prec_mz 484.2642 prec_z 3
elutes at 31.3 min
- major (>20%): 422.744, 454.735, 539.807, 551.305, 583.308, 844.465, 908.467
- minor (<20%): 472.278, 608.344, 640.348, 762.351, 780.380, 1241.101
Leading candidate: ATLSGLPDRVFM(+15.99)K
Posterior probability: 60%
Precursor neutral mass: 1449.771 Da
Peaks accounted for: 454.735 [y7^2]; 551.305 [y10-CH4SO^2]; 583.308 [y10^2]; 844.465 [y7-CH4SO]; 908.467 [y7]

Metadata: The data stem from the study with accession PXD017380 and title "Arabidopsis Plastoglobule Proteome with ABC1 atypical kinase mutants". The sample under study is from Arabidopsis thaliana. Conditions of this sample: strain: Col-0; time: 2.5 weeks growth; medium: soil, 16 hour photoperiod. enzyme=trypsin. What were the spectra measured on? Q Exactive.